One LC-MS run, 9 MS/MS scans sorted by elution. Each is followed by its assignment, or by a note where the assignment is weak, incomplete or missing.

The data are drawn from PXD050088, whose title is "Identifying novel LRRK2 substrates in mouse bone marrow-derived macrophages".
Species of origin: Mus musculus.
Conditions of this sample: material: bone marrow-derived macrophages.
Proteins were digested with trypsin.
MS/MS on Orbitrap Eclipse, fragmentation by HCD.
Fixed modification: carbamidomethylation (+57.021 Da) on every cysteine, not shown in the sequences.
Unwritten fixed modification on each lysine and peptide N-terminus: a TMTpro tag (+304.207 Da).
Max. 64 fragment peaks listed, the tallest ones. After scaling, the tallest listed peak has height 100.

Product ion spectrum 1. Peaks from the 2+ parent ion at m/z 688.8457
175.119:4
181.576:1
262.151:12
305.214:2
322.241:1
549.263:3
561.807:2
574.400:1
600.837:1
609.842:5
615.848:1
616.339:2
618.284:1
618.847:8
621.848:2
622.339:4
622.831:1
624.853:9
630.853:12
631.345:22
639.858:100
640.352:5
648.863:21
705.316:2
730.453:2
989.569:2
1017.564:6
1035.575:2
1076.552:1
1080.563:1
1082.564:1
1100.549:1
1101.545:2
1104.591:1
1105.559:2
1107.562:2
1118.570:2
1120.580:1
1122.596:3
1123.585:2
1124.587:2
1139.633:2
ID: LRSS(ph)ASESR [fairly high, 85%] / LRS(ph)SASESR [very low, 10%]
The doubt is over which residue is modified.
Modifications: phosphorylation on S4
Chemical formula: C46[13C]7H95N16[15N]2O22P
Theoretical neutral mass: 1375.6781 Da
Mass error: -0.9 ppm
Source protein: IQ motif and SEC7 domain-containing protein 2 (Iqsec2, Q5DU25)
Protein's organism: Mus musculus
Order taken from the database: L1-R2, S3-S4, A5-E7
Fragment annotation under the best match: 175.12 (y1); 262.15 (y2); 549.26 (y5); 574.40 (b2); 618.28 (y6-H3PO4); 705.32 (y7-H3PO4); 730.45 (b4-H3PO4); 1017.56 (b7-H3PO4); 1104.59 (b8-H3PO4); 639.86 (precursor-H3PO4 2+); 305.21 (whole tag)

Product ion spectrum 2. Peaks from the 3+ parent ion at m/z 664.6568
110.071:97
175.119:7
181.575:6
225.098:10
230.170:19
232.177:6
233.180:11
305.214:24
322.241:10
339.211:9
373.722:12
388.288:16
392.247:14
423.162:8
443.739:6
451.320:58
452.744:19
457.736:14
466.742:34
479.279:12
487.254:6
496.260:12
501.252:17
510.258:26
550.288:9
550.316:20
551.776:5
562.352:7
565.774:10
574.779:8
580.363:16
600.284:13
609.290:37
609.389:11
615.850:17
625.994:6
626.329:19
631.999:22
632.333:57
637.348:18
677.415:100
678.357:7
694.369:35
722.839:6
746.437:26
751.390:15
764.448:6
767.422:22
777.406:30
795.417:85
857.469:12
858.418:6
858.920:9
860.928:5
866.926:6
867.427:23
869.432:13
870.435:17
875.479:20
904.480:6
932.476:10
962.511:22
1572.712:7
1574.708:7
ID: SSASGTHSES(ph)PEK [fairly high, 95%]
Modifications: phosphorylation on S10
Chemical formula: C67[13C]14H133N18[15N]4O33P
Theoretical neutral mass: 1990.9494 Da
Mass error: -0.4 ppm
Source protein: Splicing regulator SDE2 (Sde2, Q8K1J5)
Protein's organism: Mus musculus
Order taken from the database: none
Fragment annotation: 451.32 (y1); 580.36 (y2); 677.42 (y3); 339.21 (y3 2+); 392.25 (b1); 479.28 (b2); 550.32 (b3); 637.35 (b4); 694.37 (b5); 795.42 (b6); 932.48 (b7); 466.74 (b7 2+); 510.26 (b8 2+); 574.78 (b9 2+); 562.35 (y2-H2O); 746.44 (y4-H3PO4); 373.72 (y4-H3PO4 2+); 875.48 (y5-H3PO4); 962.51 (y6-H3PO4); 550.29 (y7-H3PO4 2+); 777.41 (b6-H2O); 457.74 (b7-H2O 2+); 501.25 (b8-H2O 2+); 565.77 (b9-H2O 2+); 609.29 (b10-H3PO4 2+); 767.42 (a6); 904.48 (a7); 632.00 (precursor-H3PO4 3+); 225.10 (int. HS); 110.07 (imm. H); 305.21 (whole tag)

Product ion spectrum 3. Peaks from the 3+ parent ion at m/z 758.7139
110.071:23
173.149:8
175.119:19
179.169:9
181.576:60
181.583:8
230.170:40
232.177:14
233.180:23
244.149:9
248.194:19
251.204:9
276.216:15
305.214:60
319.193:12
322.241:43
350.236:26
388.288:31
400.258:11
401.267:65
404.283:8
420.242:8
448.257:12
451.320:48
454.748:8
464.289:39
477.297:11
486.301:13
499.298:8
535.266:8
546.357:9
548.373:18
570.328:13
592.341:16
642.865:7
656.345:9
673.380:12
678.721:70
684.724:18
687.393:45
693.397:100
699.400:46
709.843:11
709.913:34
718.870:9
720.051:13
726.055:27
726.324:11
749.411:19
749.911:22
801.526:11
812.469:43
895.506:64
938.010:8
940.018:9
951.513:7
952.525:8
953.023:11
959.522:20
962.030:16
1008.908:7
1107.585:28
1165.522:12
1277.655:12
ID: VRHDT(ph)PDTS(ph)PPRK [fairly high, 90%] / VRHDT(ph)PDT(ph)SPPRK [very low, 10%]
The doubt is over which residue is modified.
Modifications: phosphorylation on T5 and phosphorylation on S9
Chemical formula: C79[13C]14H156N24[15N]4O33P2
Theoretical neutral mass: 2273.1216 Da
Mass error: -0.8 ppm
Source protein: BUD13 homolog (Bud13, Q8R149)
Protein's organism: Mus musculus
Order taken from the database: R2-D4, T5-S9, P10-R12
Fragment annotation under the best match: 451.32 (y1); 801.53 (y4); 401.27 (y4 2+); 404.28 (b1); 812.47 (b4); 486.30 (y6-H3PO4 2+); 592.34 (y8-H3PO4 2+); 895.51 (b5-H3PO4); 448.26 (b5-H3PO4 2+); 1107.59 (b7-H3PO4); 726.06 (precursor-H3PO4 3+); 110.07 (imm. H); 305.21 (whole tag)

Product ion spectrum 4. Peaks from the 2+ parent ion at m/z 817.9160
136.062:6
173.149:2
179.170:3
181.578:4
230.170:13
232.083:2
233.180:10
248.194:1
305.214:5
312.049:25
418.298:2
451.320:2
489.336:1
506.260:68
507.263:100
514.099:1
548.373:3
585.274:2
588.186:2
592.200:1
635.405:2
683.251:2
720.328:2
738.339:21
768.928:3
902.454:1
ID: LAGS(ph)GDDSPK [fairly high, 90%]
Modifications: phosphorylation on S4
Chemical formula: C54[13C]14H114N13[15N]4O26P
Theoretical neutral mass: 1633.8210 Da
Mass error: -2.1 ppm
Source protein: Phostensin (Ppp1r18, Q8BQ30)
Protein's organism: Mus musculus
Order taken from the database: G3-D7
Fragment annotation: 451.32 (y1); 548.37 (y2); 635.41 (y3); 418.30 (b1); 489.34 (b2); 902.45 (b7-H3PO4); 768.93 (precursor-H3PO4 2+); 305.21 (whole tag)

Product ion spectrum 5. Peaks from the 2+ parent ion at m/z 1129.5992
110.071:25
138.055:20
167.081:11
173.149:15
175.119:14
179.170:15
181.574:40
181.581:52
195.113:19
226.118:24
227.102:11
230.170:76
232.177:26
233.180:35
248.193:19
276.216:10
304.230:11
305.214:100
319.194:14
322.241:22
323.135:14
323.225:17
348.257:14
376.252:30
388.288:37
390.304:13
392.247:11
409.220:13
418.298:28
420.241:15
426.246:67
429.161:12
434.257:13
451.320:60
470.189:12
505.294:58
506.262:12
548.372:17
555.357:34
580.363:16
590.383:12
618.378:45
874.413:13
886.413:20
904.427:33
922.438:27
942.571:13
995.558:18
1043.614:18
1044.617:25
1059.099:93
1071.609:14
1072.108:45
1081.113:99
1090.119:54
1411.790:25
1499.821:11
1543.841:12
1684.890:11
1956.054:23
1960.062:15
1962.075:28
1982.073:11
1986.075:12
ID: AEIPAREPLETS(ph)EK [low, 50%] / AEIPAREPLET(ph)SEK [low, 45%]
The doubt is over which residue is modified.
Source protein: Paired immunoglobulin-like type 2 receptor alpha (Pilra, Q2YFS3)
Protein's organism: Mus musculus
Fragment annotation under the best match: 451.32 (y1); 580.36 (y2); 376.25 (b1); 505.29 (b2); 618.38 (b3); 942.57 (b6); 1071.61 (b7); 348.26 (a1); 590.38 (a3); 1043.61 (a7); 305.21 (whole tag)

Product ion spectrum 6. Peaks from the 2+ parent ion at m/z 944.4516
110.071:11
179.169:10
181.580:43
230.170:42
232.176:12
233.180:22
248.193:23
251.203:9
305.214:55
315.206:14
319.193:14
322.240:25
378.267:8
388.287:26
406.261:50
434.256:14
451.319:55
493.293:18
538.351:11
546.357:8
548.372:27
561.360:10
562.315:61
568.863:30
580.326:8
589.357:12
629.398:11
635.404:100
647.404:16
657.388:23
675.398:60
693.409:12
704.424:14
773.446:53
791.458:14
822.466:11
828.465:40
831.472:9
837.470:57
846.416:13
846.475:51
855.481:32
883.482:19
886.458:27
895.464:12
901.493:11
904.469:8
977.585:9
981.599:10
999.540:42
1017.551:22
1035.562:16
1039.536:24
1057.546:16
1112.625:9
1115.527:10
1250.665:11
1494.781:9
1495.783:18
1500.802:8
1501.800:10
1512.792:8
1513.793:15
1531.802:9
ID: TSS(ph)LPESS(ph)PSK [fairly high, 95%]
Modifications: phosphorylation on S3 and phosphorylation on S8
Chemical formula: C62[13C]14H130N14[15N]4O32P2
Theoretical neutral mass: 1886.8925 Da
Mass error: -2.0 ppm
Source protein: LIM domain and actin-binding protein 1 (Lima1, Q9ERG0)
Protein's organism: Mus musculus
Order taken from the database: S3-L4, P5-S8
Fragment annotation: 451.32 (y1); 538.35 (y2); 635.40 (y3); 1115.53 (y7); 406.26 (b1); 493.29 (b2); 704.42 (y4-H3PO4); 791.46 (y5-H3PO4); 1017.55 (y7-H3PO4); 562.32 (b3-H3PO4); 675.40 (b4-H3PO4); 901.49 (b6-H3PO4); 378.27 (a1); 895.46 (precursor-H3PO4 2+); 305.21 (whole tag)

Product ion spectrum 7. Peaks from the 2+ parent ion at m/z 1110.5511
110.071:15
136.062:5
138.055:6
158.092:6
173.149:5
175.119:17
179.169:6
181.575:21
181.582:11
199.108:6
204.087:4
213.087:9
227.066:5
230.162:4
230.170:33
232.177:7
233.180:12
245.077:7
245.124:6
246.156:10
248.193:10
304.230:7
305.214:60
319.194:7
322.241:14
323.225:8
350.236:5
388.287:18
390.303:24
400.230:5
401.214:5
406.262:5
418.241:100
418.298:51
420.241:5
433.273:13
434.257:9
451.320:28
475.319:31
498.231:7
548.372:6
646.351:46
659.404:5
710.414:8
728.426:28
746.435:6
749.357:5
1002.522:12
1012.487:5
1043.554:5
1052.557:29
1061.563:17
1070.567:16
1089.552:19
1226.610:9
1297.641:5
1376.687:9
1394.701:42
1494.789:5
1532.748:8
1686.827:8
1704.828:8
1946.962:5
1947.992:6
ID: LGPSS(ph)PAHSGALDLDGVSR [high, 99%]
Modifications: phosphorylation on S5
Chemical formula: C85[13C]7H152N25[15N]2O34P
Theoretical neutral mass: 2219.0908 Da
Mass error: -1.4 ppm
Source protein: SH3 and PX domain-containing protein 2B (Sh3pxd2b, A2AAY5)
Protein's organism: Mus musculus
Order taken from the database: P3-S4, G10-D13, L14-D15, G16-S18
Fragment annotation: 175.12 (y1); 418.24 (y4); 646.35 (y6); 1002.52 (y10); 1089.55 (y11); 1226.61 (y12); 1297.64 (y13); 1394.70 (y14); 418.30 (b1); 475.32 (b2); 659.40 (b4); 158.09 (y1-NH3); 245.12 (y2-NH3); 400.23 (y4-H2O); 401.21 (y4-NH3); 1376.69 (y14-H2O); 1704.83 (y18-H3PO4); 728.43 (b5-H3PO4); 1947.99 (b18-H3PO4); 390.30 (a1); 1061.56 (precursor-H3PO4 2+); 110.07 (imm. H); 305.21 (whole tag)

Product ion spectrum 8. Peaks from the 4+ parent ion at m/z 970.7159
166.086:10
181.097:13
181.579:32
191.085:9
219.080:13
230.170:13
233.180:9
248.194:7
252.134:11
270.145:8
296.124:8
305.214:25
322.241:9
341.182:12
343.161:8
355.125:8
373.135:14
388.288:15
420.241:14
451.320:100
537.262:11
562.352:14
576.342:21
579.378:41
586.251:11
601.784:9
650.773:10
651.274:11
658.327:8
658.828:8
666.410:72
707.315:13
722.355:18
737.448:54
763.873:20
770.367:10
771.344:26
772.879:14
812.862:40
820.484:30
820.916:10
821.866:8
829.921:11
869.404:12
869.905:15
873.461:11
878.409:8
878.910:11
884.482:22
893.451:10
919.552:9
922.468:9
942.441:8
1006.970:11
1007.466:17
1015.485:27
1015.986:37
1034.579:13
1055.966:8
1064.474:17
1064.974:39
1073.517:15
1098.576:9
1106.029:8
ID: DRPS(ph)ESDELQTIQEDPTAASGGLDVM(ox)ASQK [low, 50%] / DRPSES(ph)DELQTIQEDPTAASGGLDVM(ox)ASQK [low, 45%]
The doubt is over which residue is modified.
Source protein: Myelin basic protein (Mbp, P04370)
Protein's organism: Mus musculus
Fragment annotation under the best match: 451.32 (y1); 579.38 (y2); 666.41 (y3); 737.45 (y4); 884.48 (y5); 1098.58 (y7); 420.24 (b1); 576.34 (b2); 586.25 (b7 2+); 650.77 (b8 2+); 707.32 (b9 2+); 771.34 (b10 2+); 821.87 (b11 2+); 878.41 (b12 2+); 942.44 (b13 2+); 1064.47 (b15 2+); 562.35 (y2-NH3); 820.48 (y5-CH4SO); 919.55 (y6-CH4SO); 1034.58 (y7-CH4SO); 1073.52 (b7-H3PO4); 537.26 (b7-H3PO4 2+); 601.78 (b8-H3PO4 2+); 658.33 (b9-H3PO4 2+); 722.36 (b10-H3PO4 2+); 772.88 (b11-H3PO4 2+); 812.86 (b11-H2O 2+); 869.40 (b12-H2O 2+); 893.45 (b13-H3PO4 2+); 1015.49 (b15-H3PO4 2+); 1055.97 (b15-NH3 2+); 191.09 (int. M(ox)A-CO); 219.08 (int. M(ox)A); 252.13 (int. PTA-H2O); 270.15 (int. PTA); 341.18 (int. PTAA); 343.16 (int. GGLD); 355.13 (int. QED-H2O); 373.14 (int. QED); 305.21 (whole tag); 651.27 (b8 2+ 13C); 658.83 (b9-H3PO4 2+ 13C); 869.91 (b12-H2O 2+ 13C); 878.91 (b12 2+ 13C); 1015.99 (b15-H3PO4 2+ 13C); 1064.97 (b15 2+ 13C)

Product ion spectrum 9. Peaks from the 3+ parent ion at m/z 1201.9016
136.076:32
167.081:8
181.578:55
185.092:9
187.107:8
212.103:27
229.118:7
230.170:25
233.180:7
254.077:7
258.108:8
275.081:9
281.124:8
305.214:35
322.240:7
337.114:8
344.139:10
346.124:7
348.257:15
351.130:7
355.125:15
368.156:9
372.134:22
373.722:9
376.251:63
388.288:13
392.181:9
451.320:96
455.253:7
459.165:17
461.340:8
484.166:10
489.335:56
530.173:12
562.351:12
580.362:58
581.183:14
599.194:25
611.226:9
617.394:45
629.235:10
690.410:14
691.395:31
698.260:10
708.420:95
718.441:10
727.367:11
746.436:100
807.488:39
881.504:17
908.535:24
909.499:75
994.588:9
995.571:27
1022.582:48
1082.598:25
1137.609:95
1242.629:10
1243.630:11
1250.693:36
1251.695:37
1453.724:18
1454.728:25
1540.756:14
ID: AIQEYIDLSS(ph)DTEDVSPNCSSTVQEK [low, 45%] / AIQEYIDLS(ph)SDTEDVSPNCSSTVQEK [very low, 25%] / AIQEYIDLSSDT(ph)EDVSPNCSSTVQEK [very low, 20%] / AIQEYIDLSSDTEDVS(ph)PNCSSTVQEK [very low, 10%]
The doubt is over which residue is modified.
Source protein: SWI/SNF-related matrix-associated actin-dependent regulator of chromatin subfamily A containing DEAD/H box 1 (Smarcad1, Q04692)
Protein's organism: Mus musculus
Fragment annotation under the best match: 451.32 (y1); 580.36 (y2); 708.42 (y3); 807.49 (y4); 908.54 (y5); 995.57 (y6); 1082.60 (y7); 1242.63 (y8); 1453.72 (y10); 727.37 (y10 2+); 1540.76 (y11); 376.25 (b1); 489.34 (b2); 617.39 (b3); 746.44 (b4); 909.50 (b5); 1022.58 (b6); 1137.61 (b7); 1250.69 (b8); 562.35 (y2-H2O); 690.41 (y3-H2O); 691.40 (y3-NH3); 348.26 (a1); 461.34 (a2); 718.44 (a4); 881.50 (a5); 994.59 (a6); 167.08 (int. SP-H2O); 185.09 (int. SP); 187.11 (int. VS); 212.10 (int. PN); 229.12 (int. ID); 258.11 (int. QE); 275.08 (int. NC); 346.12 (int. DTE); 372.13 (int. PNC); 392.18 (int. YID); 459.17 (int. SPNC); 136.08 (imm. Y); 305.21 (whole tag); 1243.63 (y8 13C); 1251.70 (b8 13C); 1454.73 (y10 13C)